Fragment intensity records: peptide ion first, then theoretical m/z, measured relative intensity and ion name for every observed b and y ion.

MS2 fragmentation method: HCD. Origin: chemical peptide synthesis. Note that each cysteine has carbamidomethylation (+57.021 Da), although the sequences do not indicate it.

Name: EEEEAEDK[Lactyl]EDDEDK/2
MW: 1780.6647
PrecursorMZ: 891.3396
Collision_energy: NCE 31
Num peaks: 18
147.113 26 y1
259.092 100 b2
262.140 20 y2
388.135 18 b3
391.182 7 y3
506.209 28 y4
517.178 9 b4
588.215 3 b5
597.736 2 y9^2
621.236 48 y5
750.279 48 y6
950.395 53 y7
1065.422 59 y8
1161.443 3 b9
1194.464 54 y9
1265.502 34 y10
1394.544 6 y11
1523.587 10 y12

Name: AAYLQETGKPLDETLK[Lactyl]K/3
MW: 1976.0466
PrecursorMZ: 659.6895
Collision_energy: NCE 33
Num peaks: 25
143.081 11 b2
147.113 22 y1
306.145 41 b3
347.229 33 y2
419.229 5 b4
460.313 10 y3
508.287 11 y8^2
561.361 11 y4
572.335 4 y9^2
600.845 3 y10^2
644.333 3 b12^2
651.369 12 y11^2
690.403 15 y5
715.891 14 y12^2
779.920 18 y13^2
805.430 15 y6
836.462 16 y14^2
917.993 10 y15^2
918.514 17 y7
962.494 2 b9
1015.567 100 y8
1143.662 4 y9
1200.683 11 y10
1301.731 11 y11
1430.774 6 y12

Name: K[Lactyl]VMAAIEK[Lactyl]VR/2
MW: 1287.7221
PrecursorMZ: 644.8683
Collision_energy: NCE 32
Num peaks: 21
175.119 17 y1
274.187 4 y2
300.192 45 b2
429.756 1 y7^2
431.232 19 b3
474.303 10 y3
495.276 1 y8^2
502.269 4 b4
508.278 1 b8^2
544.810 1 y9^2
573.307 3 b5
603.346 12 y4
686.391 1 b6
716.430 24 y5
787.467 28 y6
815.433 1 b7
858.504 35 y7
989.545 100 y8
1015.549 1 b8
1088.613 11 y9
1114.618 1 b9

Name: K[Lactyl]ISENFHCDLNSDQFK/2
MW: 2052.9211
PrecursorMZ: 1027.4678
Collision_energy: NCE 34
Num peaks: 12
147.113 85 y1
294.181 85 y2
314.207 100 b2
401.239 72 b3
422.240 39 y3
537.267 32 y4
624.299 79 y5
738.342 33 y6
791.393 29 b6
851.426 62 y7
928.452 27 b7
966.453 53 y8